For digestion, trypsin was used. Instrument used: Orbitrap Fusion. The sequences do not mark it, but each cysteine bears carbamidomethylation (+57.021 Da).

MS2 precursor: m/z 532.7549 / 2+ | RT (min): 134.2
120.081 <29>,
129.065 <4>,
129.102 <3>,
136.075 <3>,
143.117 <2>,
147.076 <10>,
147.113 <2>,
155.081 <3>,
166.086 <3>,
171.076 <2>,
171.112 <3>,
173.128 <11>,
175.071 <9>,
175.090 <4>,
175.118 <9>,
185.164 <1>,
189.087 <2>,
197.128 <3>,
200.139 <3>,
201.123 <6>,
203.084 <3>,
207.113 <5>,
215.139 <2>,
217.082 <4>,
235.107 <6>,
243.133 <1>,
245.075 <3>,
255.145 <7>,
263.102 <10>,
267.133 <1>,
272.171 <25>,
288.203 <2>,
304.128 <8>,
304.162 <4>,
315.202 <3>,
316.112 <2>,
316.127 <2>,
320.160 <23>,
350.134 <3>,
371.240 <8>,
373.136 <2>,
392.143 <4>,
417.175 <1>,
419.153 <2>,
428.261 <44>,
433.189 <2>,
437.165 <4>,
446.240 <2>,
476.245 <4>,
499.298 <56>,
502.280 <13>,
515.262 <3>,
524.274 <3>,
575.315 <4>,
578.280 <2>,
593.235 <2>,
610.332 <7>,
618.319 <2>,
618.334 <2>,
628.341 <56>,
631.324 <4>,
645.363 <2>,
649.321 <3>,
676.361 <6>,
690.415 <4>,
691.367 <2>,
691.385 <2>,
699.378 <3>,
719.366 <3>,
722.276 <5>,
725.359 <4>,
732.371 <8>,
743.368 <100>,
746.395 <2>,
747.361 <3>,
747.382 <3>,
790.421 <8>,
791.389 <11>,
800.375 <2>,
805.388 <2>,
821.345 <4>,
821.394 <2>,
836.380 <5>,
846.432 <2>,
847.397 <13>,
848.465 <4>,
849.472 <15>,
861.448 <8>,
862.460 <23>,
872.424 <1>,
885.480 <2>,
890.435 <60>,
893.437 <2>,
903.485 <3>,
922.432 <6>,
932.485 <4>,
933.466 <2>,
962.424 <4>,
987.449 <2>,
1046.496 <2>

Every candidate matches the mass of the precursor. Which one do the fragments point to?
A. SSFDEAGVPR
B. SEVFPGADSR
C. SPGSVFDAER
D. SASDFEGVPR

A, that is, SSFDEAGVPR. Series b and y, matched ions: 10 for A, 2 for B, 2 for C and 4 for D.

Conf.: secure, 99%
Fragment assignments:
ion	m/z
y7	743.368
y8	890.435
y6	628.341
y5	499.298
y4	428.261
F immonium	120.081
y2	272.171
internal FD	263.102
a2	147.076
b2	175.071
y1	175.118
y3	371.240
b3-H2O	304.128
y6-H2O	610.332
y2-NH3	255.145
internal SF	235.107
internal SF-CO	207.113
y7-H2O	725.359
internal AG	129.065
internal FDE	392.143
b4	437.165
internal DE-CO	217.082
internal DE	245.075
internal VP	197.128
internal SFD	350.134
internal DEA	316.112
internal DEAG	373.136
b4-H2O	419.153
y8-H2O	872.424